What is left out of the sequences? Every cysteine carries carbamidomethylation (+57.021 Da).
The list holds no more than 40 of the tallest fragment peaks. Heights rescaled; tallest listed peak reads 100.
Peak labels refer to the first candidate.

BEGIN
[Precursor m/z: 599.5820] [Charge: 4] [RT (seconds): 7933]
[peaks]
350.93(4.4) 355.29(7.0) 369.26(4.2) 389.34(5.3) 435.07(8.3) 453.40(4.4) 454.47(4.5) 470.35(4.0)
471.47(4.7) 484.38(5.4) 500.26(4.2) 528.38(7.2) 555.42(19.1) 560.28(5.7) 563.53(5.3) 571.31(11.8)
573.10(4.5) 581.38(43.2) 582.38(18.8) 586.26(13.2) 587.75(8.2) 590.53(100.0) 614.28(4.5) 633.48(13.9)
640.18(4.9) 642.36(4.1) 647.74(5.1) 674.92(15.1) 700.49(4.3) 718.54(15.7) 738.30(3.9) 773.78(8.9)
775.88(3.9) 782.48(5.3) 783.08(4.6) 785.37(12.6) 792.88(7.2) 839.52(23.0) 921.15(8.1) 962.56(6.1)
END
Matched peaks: 355.29 y3, 454.47 y4, 555.42 y5, 700.49 y6-H2O, 718.54 y6, 783.08 b13++, 839.52 b14++, 921.15 b15++
Proposed sequence: EK[Label:13C(6)15N(2)]VDPYLR[Label:13C(6)15N(4)]PLYDGLYTVLGR[Label:13C(6)15N(4)] [moderate]

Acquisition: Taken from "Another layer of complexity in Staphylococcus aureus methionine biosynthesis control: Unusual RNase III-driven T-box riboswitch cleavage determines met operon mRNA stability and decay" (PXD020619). Source species: Staphylococcus aureus subsp. aureus str. Newman. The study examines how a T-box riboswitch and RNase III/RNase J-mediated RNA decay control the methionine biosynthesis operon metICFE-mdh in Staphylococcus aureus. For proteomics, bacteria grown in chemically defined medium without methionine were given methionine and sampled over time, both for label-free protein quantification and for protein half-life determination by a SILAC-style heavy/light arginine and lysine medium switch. Proteolysis: trypsin. For these spectra the fragmentation method was CID. Expect fragment mass errors of up to 0.5 m/z.